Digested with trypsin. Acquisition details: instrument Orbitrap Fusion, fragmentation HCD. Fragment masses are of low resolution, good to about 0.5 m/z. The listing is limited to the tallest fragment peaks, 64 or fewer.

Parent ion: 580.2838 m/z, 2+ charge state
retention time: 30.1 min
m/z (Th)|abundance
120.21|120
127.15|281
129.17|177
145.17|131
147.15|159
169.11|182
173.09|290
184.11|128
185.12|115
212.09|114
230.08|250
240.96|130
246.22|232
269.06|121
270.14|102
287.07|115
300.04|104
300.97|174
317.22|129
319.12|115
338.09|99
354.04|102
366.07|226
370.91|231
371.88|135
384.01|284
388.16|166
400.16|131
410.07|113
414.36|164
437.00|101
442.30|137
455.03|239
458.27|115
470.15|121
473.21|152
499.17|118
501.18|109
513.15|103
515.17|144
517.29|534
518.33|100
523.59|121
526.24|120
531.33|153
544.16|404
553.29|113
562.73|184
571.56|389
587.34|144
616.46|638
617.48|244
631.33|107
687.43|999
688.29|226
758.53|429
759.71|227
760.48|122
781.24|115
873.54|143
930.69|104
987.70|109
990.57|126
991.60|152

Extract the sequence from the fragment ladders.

The precursor m/z of 580.2838 at charge 2+ translates to a neutral mass of 1158.553 Da.

y ions in order from the C-terminus, measured from water plus a proton (19.018):
y1 147.15: +128.13 = K/Q
y2 246.22: +99.07 = V
y3 317.22: +71.00 = A
y4 388.16: +70.94 = A
y5 517.29: +129.13 = E
y6 616.46: +99.17 = V
y7 687.43: +70.97 = A
y8 758.53: +71.10 = A
y9 873.54: +115.01 = D
Subtract the last y ion from the whole peptide (MH+): 286.02 = an unresolved gap

Reading the b ions from the N-terminus, with a proton (1.007) as the start:
b2 173.09: +172.08 = a gap that could be A + T, or D + G
b3 230.08: +56.99 = G
b4 287.07: +56.99 = G
b? 473.21: +186.14 = a gap that could be W, or A + D, or E + G, or S + V
b? 544.16: +70.95 = A

So far the sequence reads <gap 172.08>GGDAAVEAAV(K/Q), with masses in place of the unread parts.

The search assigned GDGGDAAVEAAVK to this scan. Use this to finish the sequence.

- GD: calculated 172.048, observed 172.08
Calculated mass 1158.552 Da; observed 1158.553 Da.

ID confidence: 0.99
Annotation:
mz,ion
147.15,y1
246.22,y2
317.22,y3
388.16,y4
517.29,y5
616.46,y6
687.43,y7
758.53,y8
873.54,y9
173.09,b2
230.08,b3
287.07,b4
473.21,b6
544.16,b7
129.17,y1-H2O
212.09,b3-H2O
269.06,b4-H2O
526.24,b7-H2O
145.17,a2
571.56,prec-H2O 2+
518.33,y5 isotope
617.48,y6 isotope
688.29,y7 isotope
759.71,y8 isotope